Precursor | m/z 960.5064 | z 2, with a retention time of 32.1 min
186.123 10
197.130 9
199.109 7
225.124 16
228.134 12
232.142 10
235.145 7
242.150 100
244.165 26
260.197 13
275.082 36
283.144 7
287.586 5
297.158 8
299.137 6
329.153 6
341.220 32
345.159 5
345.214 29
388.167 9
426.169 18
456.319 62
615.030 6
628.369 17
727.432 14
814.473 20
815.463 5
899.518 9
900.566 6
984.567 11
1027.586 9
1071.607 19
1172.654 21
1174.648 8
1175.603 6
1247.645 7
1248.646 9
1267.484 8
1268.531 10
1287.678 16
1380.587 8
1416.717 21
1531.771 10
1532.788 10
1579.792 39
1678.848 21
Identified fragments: 197.13 (int(PV)), 225.12 (b(2)-NH3), 228.13 (int(QV)), 242.15 (b(2)), 260.20 (y(2)), 341.22 (b(3)), 456.32 (y(4)), 628.37 (y(6)), 727.43 (y(7)), 814.47 (y(8)), 984.57 (y(10)), 1071.61 (y(11)), 1172.65 (y(12)), 1287.68 (y(13)), 1416.72 (y(14)), 1579.79 (y(15)), 1678.85 (y(16))
Leading candidate: IQVYEDTSGLSVGDPVIK
P(correct): 0.99
Monoisotopic mass: 1918.9888 Da; Intensity explained: 60%; Observed mass: 1918.998 Da; Stretches of unproven order: I1-Q2, G9-L10, G13-D14, P15-V16, I17-K18

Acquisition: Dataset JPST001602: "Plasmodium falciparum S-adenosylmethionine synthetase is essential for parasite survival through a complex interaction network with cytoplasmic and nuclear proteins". Sample details: organism: Plasmodium falciparum; strain: NF54; extract: streptavidin pull-down of biotinylated proteins; method: nanoLC-MS/MS Orbitrap Exploris 480 DDA positive mode. Peptides were generated by digestion with trypsin. Peptides were fragmented with HCD.